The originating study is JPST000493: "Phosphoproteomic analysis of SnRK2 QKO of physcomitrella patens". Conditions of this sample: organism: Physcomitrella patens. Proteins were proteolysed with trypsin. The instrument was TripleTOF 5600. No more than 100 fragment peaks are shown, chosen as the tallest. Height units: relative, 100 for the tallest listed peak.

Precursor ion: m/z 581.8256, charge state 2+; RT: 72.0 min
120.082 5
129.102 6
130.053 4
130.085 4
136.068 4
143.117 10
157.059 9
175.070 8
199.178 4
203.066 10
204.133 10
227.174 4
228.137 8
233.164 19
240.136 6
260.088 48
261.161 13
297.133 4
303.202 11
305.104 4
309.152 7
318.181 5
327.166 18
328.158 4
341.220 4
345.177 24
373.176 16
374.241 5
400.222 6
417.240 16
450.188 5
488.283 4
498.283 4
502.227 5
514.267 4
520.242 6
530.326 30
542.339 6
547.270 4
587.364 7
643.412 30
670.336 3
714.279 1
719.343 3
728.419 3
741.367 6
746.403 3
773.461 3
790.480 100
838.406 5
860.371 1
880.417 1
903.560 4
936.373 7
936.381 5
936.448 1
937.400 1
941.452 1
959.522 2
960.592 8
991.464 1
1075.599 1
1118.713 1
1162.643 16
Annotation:
204.13: y2 +GK
303.20: y3 +V
417.24: y4 +N
530.33: y5 +I
643.41: y6 +I
790.48: y7 +F
903.56: y8 +I
960.59: y9 +G
1075.60: y10 +D
203.07: b2 +SD
260.09: b3 +G
373.18: b4 +I
520.24: b5 +F
746.40: b7 +II
959.52: b9 +NV
129.10: y1-H2O
130.09: y1-NH3
400.22: y4-NH3
773.46: y7-NH3
502.23: b5-H2O
175.07: a2
345.18: a4
1162.64: p
227.17: II internal
233.16: IF-CO internal
261.16: IF internal
318.18: GIF internal
341.22: IIN internal
374.24: IFI internal
488.28: FIIN internal
120.08: immonium F
Top hit: SDGIFIINVGK
Confidence: very strong
Other candidates: none close
Modifications: none
Precursor mass error: -2.3 ppm
Share of listed intensity explained: 74%
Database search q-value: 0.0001
Measured neutral mass: 1161.637 Da
Stretches of unproven order: G10-K11